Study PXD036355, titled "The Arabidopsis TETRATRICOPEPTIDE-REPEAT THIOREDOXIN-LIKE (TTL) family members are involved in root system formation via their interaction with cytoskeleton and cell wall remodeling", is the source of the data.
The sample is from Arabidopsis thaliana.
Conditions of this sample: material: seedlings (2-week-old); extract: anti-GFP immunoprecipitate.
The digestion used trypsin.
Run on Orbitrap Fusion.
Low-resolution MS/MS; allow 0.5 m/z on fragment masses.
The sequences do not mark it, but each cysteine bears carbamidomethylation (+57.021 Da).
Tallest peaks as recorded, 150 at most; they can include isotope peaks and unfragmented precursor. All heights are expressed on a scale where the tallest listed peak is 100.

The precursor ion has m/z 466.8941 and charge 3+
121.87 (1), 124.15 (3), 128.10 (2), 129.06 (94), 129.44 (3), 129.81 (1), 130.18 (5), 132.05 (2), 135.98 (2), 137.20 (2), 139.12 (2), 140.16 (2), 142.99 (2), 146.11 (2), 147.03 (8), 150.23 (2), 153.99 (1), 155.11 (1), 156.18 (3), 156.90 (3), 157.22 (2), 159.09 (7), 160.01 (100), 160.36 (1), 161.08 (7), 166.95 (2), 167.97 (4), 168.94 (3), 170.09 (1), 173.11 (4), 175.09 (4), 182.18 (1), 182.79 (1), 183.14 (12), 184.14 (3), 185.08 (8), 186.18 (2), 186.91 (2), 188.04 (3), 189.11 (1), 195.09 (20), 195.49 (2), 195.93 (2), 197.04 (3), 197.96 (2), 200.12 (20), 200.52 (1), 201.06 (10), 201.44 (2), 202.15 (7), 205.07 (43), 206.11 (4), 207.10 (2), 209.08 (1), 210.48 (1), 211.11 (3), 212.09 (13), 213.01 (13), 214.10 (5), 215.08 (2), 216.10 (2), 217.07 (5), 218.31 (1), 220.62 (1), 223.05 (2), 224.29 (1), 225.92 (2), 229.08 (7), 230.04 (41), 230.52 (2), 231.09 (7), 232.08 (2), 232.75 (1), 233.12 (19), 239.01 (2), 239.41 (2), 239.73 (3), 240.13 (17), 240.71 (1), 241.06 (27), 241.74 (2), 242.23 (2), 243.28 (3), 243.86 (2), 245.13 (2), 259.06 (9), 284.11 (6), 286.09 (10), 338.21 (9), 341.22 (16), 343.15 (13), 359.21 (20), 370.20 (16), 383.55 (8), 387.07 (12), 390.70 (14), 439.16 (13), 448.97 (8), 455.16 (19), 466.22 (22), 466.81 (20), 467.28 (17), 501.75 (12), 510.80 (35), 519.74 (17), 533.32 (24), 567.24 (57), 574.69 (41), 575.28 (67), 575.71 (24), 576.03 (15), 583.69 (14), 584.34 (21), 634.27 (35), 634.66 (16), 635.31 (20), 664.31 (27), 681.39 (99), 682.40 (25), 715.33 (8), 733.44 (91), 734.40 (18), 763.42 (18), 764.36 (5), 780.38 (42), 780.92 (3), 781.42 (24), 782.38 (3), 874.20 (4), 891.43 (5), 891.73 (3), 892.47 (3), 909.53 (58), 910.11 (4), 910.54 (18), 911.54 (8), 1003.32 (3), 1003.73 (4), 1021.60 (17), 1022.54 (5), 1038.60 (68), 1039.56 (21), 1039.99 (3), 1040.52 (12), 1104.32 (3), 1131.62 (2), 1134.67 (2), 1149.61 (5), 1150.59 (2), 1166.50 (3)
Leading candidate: MTQEEVNTYRK, probability 99%
PTMs: none
Backbone bonds with an ion: 8 of 10
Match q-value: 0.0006
Measured neutral mass: 1397.660 Da
Stretches of unproven order: T8-R10
Ion assignments: 129.06 [y1-H2O+], 135.98 [Imm-Y], 147.03 [y1+], 205.07 [a2+], 233.12 [b2+], 286.09 [y2-NH3+], 341.22 [y5++], 343.15 [b3-H2O+], 390.70 [y6++], 455.16 [y7++], 519.74 [y8++], 567.24 [y4+], 583.69 [y9++], 634.27 [y10++], 681.39 [y5+], 682.40 [y5+ M+1], 780.38 [y6+], 909.53 [y7+], 1038.60 [y8+], 1039.56 [y8+ M+1], 1166.50 [y9+]